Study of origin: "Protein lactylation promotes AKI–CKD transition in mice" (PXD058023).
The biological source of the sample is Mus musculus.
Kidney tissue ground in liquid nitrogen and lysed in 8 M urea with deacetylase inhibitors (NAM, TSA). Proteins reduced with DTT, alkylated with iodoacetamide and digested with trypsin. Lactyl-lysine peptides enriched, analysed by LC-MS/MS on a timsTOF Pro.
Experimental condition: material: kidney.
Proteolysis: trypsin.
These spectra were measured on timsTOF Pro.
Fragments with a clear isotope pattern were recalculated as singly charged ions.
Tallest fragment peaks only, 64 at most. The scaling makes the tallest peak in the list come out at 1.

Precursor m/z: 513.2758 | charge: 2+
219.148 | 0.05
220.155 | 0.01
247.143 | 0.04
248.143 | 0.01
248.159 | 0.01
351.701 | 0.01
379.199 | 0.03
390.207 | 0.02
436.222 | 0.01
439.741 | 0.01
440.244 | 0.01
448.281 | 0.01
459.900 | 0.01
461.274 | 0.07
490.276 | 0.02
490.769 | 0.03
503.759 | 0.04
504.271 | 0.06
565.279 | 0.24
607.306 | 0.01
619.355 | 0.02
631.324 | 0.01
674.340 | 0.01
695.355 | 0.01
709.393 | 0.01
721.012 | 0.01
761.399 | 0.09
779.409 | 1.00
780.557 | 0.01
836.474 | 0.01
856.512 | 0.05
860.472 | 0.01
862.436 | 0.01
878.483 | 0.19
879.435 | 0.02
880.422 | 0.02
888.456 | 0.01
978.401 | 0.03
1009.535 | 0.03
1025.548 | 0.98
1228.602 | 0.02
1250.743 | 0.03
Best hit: FVK[+86.0368]WMTK
Certainty: high
Modified residues: hydroxyisobutyrylation on K3 | Theoretical neutral mass: 1024.5416 Da | Error: -4.4 ppm | Bond coverage: 6 of 6 | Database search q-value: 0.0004 | Taxon: Mus musculus
Ion assignments:
248.16,y(2)
379.20,y(3)
565.28,y(4)
779.41,y(5)
390.21,y(5) 2+
878.48,y(6)
439.74,y(6) 2+
247.14,b(2)
461.27,b(3)
879.44,b(6)
761.40,y(5)-H2O
860.47,y(6)-H2O
219.15,a(2)
504.27,precursor-H2O 2+
1025.55,precursor
631.32,internal VK[+86.0368]WM
440.24,y(6) 2+ isotope